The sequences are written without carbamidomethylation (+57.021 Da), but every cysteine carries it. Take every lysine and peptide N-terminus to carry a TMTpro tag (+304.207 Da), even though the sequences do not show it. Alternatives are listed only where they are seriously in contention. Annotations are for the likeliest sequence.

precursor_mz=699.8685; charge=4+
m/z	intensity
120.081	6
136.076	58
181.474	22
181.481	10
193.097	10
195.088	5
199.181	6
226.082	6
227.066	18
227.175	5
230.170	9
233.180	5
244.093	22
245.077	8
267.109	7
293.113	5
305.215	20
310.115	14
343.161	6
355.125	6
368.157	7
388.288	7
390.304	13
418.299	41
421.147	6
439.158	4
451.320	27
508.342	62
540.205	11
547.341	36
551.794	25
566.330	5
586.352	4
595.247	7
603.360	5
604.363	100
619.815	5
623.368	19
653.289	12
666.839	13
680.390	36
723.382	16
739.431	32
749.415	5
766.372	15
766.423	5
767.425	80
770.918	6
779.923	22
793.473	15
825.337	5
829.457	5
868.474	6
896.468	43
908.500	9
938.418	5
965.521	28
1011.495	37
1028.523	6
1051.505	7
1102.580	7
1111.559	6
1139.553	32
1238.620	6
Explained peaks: y1 +K at 451.320; y2 +G at 508.342; y3 +N(+0.98) at 623.368; y4 +G at 680.390; y5 +L at 793.473; y6 +D at 908.500; y7 +G at 965.521; y8 +H at 1102.580; y8^2 at 551.794; y10^2 +TE at 666.839; y11^2 +I at 723.382; y12^2 +L at 779.923; y13^2 +V at 829.457; b1 +I at 418.299; b2 +E at 547.341; b3 +G at 604.363; b4 +Y at 767.425; b5 +E at 896.468; b6 +D at 1011.495; b7 +Q at 1139.553; b8 +V at 1238.620; y12-H2O^2 at 770.918; b3-H2O at 586.352; b4-H2O at 749.415; a1 at 390.304; a4 at 739.431; a5 at 868.474; a7 at 1111.559; int. HG at 195.088; int. LI-CO at 199.181; int. ED-H2O at 227.066; int. LI at 227.175; int. DQ at 244.093; int. ED at 245.077; int. EH at 267.109; int. YE at 293.113; int. HGD at 310.115; int. DQV at 343.161; int. TEH at 368.157; int. EHGD at 439.158; imm. Y at 136.076; cleaved tag at 305.215
Best candidate: IEGYEDQVLITEHGDLGN(+0.98)GK
Est. probability: 0.99
Modifications: deamidation on N18
Chemical formula: C110[13C]14H196N26[15N]4O42
Calculated monoisotopic mass: 2795.4474 Da
Precursor mass error: -0.9 ppm
Explained intensity: 84%
Backbone bonds with an ion: 18 of 19
Observed mass: 2795.445 Da
Order taken from the database: T11-E12

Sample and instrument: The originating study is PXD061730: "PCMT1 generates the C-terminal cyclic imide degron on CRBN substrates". Organisms in this study: Homo sapiens and Mus musculus. Sample conditions: run type: fraction series; material: hippocampus; tmt channels: wild type and Crbn knockout mice (4 each); fraction: 14. Proteolytic enzyme: trypsin. The mass spectrometer used was Orbitrap Eclipse, with HCD as the fragmentation method.